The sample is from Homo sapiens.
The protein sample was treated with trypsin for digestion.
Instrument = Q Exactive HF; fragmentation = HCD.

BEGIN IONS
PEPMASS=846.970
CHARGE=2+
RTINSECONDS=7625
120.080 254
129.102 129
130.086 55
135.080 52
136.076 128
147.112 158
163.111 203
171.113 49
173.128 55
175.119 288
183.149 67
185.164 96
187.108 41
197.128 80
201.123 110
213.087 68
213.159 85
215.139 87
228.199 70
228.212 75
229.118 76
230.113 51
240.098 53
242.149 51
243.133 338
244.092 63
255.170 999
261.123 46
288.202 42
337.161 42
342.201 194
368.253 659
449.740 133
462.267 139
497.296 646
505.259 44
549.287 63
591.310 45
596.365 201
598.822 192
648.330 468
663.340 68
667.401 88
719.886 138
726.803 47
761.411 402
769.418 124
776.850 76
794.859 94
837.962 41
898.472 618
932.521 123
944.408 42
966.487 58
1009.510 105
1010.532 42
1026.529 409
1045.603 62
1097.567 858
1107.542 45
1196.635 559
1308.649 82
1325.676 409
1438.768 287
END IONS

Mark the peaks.
ion	m/z
y1 +R	175.119
y4 +STV	462.267
y5 +E	591.310
y6 +G	648.330
y7 +L	761.411
y8 +H	898.472
y8^2	449.740
y9 +Q	1026.529
y10 +A	1097.567
y10^2	549.287
y11 +V	1196.635
y11^2	598.822
y12 +E	1325.676
y12^2	663.340
y13 +L	1438.768
y13^2	719.886
y14^2 +V	769.418
b2 +[+42.0106]-LV	255.170
b3 +L	368.253
b4 +E	497.296
b5 +V	596.365
b6 +A	667.401
b8 +QH	932.521
b9 +L	1045.603
y9-NH3	1009.510
y9-NH3^2	505.259
y12-NH3	1308.649
parent-H2O^2	837.962
int VA	171.113
int TV-CO	173.128
int VL-CO	185.164
int TV	201.123
int VL	213.159
int LE-CO	215.139
int EV	229.118
int LE	243.133
int AQH	337.161
int VLE	342.201

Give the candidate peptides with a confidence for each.
1. [+42.0106]-LVLEVAQHLGESTVR, probable, 85%

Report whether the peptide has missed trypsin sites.
Count: 0.

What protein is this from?
ATP synthase F(1) complex subunit beta, mitochondrial (ATP5F1B, P06576), residues 95 to 109.